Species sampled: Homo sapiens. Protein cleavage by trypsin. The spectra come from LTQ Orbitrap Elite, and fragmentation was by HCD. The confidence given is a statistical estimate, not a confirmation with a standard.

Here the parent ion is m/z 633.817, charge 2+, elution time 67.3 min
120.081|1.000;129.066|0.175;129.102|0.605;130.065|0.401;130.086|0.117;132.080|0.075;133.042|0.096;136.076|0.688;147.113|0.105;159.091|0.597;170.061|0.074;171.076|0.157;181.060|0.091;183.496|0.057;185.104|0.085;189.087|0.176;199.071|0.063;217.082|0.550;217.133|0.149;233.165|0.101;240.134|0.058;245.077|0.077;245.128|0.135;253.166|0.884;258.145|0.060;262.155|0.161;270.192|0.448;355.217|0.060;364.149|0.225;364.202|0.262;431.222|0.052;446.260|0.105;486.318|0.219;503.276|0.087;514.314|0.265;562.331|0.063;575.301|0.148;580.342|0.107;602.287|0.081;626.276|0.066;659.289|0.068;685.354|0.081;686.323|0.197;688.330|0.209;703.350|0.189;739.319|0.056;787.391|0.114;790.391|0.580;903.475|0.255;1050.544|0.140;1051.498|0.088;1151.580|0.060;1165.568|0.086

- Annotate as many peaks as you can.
  y1: 147.11
y4: 446.26
y5: 575.30
y7: 790.39
y8: 903.48
y9: 1050.54
y10: 1165.57
b2: 217.08
b3: 364.15
y1-H2O: 129.10
y1-NH3: 130.09
y2-H2O: 258.15
y6-H2O: 685.35
b2-H2O: 199.07
a2: 189.09
imm(F): 120.08

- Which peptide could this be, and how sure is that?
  {"TDFLSQEGLEK": "99%"}